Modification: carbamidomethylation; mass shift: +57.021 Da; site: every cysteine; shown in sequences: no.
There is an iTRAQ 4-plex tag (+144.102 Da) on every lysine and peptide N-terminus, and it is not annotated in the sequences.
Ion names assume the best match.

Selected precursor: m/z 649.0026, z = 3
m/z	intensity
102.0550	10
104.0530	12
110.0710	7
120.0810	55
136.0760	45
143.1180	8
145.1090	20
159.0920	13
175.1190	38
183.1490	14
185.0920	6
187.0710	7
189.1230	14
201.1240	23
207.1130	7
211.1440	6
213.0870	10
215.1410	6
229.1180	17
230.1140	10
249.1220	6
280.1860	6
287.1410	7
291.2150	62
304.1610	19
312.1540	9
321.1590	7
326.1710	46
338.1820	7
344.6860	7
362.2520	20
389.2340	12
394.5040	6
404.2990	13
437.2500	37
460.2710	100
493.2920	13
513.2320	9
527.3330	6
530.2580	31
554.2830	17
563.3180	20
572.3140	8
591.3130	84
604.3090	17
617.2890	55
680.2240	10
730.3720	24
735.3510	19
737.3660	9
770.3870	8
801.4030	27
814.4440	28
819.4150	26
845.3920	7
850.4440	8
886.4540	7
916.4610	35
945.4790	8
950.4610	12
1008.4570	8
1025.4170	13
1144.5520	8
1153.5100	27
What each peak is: 175.1190 = y1 +R | 304.1610 = y2 +E | 530.2580 = y4 +PE | 617.2890 = y5 +S | 730.3720 = y6 +L | 801.4030 = y7 +A | 1144.5520 = y10 +DLD | 389.2340 = b2 +ML | 460.2710 = b3 +A | 591.3130 = b4 +M | 513.2320 = y4-NH3 | 563.3180 = a4 | 326.1710 = internal-PLD | 554.2830 = internal-PLDLD | 102.0550 = imm E | 104.0530 = imm M | 145.1090 = cleaved tag
Putative peptide: MLAMPLDLDALSPEER
Assignment confidence: 99%
Calculated monoisotopic mass: 1943.9818 Da
Precursor mass error: +2.1 ppm
Explained intensity: 43%
Bonds covered: 10 of 15
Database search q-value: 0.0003
Source protein: Large ribosomal subunit protein mL55 (Mrpl55, Q9CZ83)
Organism: Mus musculus
Measured neutral mass: 1943.986 Da
Residues the ladder does not order: M1-L2, P5-L6, D7-D9, P13-E14

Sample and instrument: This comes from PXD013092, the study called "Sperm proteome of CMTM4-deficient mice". The sample analysed here came from Mus musculus. Recorded for this sample: material: sperm; itraq mix: Cmtm4 knockout and wild type. The proteins were cleaved with trypsin. These spectra were measured on Q Exactive.